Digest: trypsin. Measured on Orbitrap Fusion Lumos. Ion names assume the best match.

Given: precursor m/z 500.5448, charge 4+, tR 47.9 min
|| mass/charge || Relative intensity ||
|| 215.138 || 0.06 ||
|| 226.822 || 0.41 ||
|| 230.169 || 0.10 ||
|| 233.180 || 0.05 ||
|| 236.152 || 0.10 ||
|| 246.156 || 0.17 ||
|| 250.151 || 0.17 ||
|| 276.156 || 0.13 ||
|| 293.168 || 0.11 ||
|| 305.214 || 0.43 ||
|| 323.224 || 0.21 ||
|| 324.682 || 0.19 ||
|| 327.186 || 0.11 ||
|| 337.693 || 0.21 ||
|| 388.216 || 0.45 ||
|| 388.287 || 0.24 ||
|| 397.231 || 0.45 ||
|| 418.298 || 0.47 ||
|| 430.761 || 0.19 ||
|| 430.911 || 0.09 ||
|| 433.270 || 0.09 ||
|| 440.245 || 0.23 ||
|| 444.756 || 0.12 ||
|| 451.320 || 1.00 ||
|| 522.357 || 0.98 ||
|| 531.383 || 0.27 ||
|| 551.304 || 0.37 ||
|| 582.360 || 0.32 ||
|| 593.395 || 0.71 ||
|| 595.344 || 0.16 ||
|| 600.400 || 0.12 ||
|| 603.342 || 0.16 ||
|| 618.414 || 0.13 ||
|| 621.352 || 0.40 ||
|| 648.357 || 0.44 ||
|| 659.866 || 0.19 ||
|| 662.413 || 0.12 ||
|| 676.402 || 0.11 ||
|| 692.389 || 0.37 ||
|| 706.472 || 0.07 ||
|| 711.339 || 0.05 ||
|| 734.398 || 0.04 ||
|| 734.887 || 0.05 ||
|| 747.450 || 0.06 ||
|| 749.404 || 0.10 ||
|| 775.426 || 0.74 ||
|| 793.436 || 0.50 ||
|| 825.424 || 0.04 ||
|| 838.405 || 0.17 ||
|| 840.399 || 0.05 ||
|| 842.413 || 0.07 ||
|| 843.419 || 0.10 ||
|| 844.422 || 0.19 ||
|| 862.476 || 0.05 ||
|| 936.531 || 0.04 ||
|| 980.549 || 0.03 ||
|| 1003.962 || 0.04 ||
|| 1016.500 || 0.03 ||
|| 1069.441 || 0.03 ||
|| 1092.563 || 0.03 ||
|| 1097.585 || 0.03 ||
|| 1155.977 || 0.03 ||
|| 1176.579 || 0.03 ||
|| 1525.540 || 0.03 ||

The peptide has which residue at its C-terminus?
Arginine, i.e. R.

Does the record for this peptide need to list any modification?
Yes. Modification list: a TMTpro tag on the N-terminus, deamidation on N5 and a TMTpro tag on K7.

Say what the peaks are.
m/z 551.304: y5
m/z 276.156: y5++
m/z 648.357: y6 +P
m/z 324.682: y6++
m/z 734.887: y11++
m/z 418.298: b1 +(tmtpro)-I
m/z 531.383: b2 +L
m/z 618.414: b3 +S
m/z 747.450: b4 +E
m/z 862.476: b5 +N(deam)
m/z 676.402: b7++ +GK(tmtpro)
m/z 600.400: b3-H2O
m/z 305.214: intact tag

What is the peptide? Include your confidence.
(tmtpro)-ILSEN(deam)GK(tmtpro)PPAAHR
Posterior probability: 0.98

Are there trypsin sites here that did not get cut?
None.

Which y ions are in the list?
y5, y6 and y11.